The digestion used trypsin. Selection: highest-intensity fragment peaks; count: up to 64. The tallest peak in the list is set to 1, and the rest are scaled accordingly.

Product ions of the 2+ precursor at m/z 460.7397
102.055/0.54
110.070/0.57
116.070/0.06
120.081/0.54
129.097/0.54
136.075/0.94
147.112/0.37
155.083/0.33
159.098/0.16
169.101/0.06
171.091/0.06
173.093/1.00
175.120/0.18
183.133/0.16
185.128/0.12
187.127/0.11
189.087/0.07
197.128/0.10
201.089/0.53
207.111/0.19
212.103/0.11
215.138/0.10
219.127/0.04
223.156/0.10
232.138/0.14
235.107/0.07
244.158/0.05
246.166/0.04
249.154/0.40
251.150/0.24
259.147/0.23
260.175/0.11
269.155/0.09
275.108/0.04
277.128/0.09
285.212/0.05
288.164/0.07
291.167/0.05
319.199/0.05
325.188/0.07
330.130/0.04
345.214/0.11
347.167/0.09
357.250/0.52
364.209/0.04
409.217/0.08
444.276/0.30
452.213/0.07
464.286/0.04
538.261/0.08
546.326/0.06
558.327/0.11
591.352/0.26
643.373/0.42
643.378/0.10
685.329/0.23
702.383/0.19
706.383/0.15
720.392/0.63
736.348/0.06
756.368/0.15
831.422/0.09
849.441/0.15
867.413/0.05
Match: AEEFSPLK
Chance of being right: 99%
Modified residues: none
Elemental formula: C42H65N9O14
Intensity explained: 41%
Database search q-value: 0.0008
Order taken from the database: P6-L7
Assigned peaks: y1 (147.112), y3 (357.250), y4 (444.276), y5 (591.352), y6 (720.392), y7 (849.441), b2 (201.089), b3 (330.130), y6-H2O (702.383), y7-H2O (831.422), b7-H2O (756.368), a2 (173.093), E immonium (102.055), F immonium (120.081)